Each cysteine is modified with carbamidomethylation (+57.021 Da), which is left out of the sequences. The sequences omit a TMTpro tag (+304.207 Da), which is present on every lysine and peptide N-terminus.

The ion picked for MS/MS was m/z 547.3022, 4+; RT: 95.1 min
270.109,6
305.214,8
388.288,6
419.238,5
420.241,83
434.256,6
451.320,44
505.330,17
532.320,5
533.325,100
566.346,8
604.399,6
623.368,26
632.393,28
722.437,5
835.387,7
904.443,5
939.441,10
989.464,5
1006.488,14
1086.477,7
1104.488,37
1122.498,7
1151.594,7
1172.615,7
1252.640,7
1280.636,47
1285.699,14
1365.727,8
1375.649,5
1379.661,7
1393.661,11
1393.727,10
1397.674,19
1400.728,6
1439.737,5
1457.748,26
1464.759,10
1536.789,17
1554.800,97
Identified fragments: y(1) +K 451.320; y(2) +D 566.346; y(3) +G 623.368; y(4) +V 722.437; y(8) 1172.615; y(9) +I 1285.699; y(10) +D 1400.728; y(11) +G 1457.748; y(12) +P 1554.800; b(1) +D 420.241; b(2) +I 533.325; b(3) +V 632.393; b(9) 1280.636; b(10) +I 1393.727; b(11) +A 1464.759; y(11)-H2O 1439.737; y(12)-H2O 1536.789; a(2) 505.330; a(3) 604.399; a(9) 1252.640; a(10) 1365.727; int PGD 270.109; whole tag 305.214
Possible identities:
  DIVPGDIVEIAVGDK and a calcium ion in place of two protons (+37.947 Da), position not fixed by the fragments (0.90)

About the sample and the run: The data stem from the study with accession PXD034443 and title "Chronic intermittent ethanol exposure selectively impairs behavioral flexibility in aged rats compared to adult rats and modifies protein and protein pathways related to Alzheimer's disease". Organism(s): Rattus norvegicus. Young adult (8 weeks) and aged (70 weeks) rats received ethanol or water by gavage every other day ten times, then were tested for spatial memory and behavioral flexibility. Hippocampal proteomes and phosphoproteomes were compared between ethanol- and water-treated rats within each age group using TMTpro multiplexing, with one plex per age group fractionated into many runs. Sample conditions: material: hippocampus; time: aged (70 weeks old at start); tmt mix: ethanol gavage and water gavage rats; fraction: 22. The proteins had been digested by trypsin. Analysis was carried out on Q Exactive HF.